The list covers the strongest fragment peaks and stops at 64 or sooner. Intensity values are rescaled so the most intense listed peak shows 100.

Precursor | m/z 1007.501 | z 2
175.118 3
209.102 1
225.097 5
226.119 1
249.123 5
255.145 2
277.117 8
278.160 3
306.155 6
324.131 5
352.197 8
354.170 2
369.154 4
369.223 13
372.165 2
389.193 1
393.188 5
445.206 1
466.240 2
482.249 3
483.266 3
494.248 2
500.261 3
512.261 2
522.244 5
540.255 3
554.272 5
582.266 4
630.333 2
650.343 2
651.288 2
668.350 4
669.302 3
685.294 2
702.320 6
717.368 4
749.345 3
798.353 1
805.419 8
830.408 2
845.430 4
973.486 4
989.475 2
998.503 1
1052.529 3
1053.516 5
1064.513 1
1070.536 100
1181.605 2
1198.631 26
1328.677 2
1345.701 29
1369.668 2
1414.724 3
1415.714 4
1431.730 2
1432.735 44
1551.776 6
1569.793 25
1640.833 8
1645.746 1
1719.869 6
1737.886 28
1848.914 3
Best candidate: FEPAHSFKPQQSFNPPR
Certainty: almost certain, 99%
Modifications: none | Bond coverage: 14 of 16 | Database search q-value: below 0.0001 | From protein: Protein FAM154B (g.17427, A0A1B6FNK7) | Protein positions: 178-194 | Order taken from the database: F1-E2
Peak annotations: [(175.12, "y1+"), (369.22, "y3+"), (483.27, "y4+"), (630.33, "y5+"), (717.37, "y6+"), (845.43, "y7+"), (973.49, "y8+"), (1070.54, "y9+"), (1198.63, "y10+"), (1345.70, "y11+"), (1432.74, "y12+"), (1569.79, "y13+"), (1640.83, "y14+"), (1737.89, "y15+"), (277.12, "b2+"), (445.21, "b4+"), (582.27, "b5+"), (669.30, "b6+"), (1645.75, "b14+"), (255.15, "y2-NH3+"), (352.20, "y3-NH3+"), (466.24, "y4-NH3+"), (1052.53, "y9-H2O+"), (1053.52, "y9-NH3+"), (1181.61, "y10-NH3+"), (1328.68, "y11-NH3+"), (1414.72, "y12-H2O+"), (1415.71, "y12-NH3+"), (1551.78, "y13-H2O+"), (1719.87, "y15-H2O+"), (1848.91, "y16-H2O+"), (651.29, "b6-H2O+"), (798.35, "b7-H2O+"), (512.26, "b9-H2O++"), (249.12, "a2+"), (554.27, "a5+"), (998.50, "prec-H2O++"), (209.10, "internal-AH"), (225.10, "internal-HS"), (226.12, "internal-PQ"), (306.16, "internal-PAH"), (372.17, "internal-HSF"), (393.19, "internal-PAHS"), (500.26, "internal-HSFK"), (540.26, "internal-PAHSF"), (668.35, "internal-PAHSFK"), (702.32, "internal-PQQSFN")]

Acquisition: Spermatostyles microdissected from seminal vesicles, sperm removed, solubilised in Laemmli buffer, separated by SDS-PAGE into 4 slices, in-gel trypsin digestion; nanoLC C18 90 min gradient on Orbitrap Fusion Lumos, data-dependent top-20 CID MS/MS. Sample conditions: organism: Cuerna striata; material: spermatostyles (pooled from several males); extract: SDS-PAGE gel slice, in-gel tryptic digest; fraction: gel slice 4. Digestion of the proteins employed trypsin. What were the spectra measured on? Orbitrap Fusion Lumos.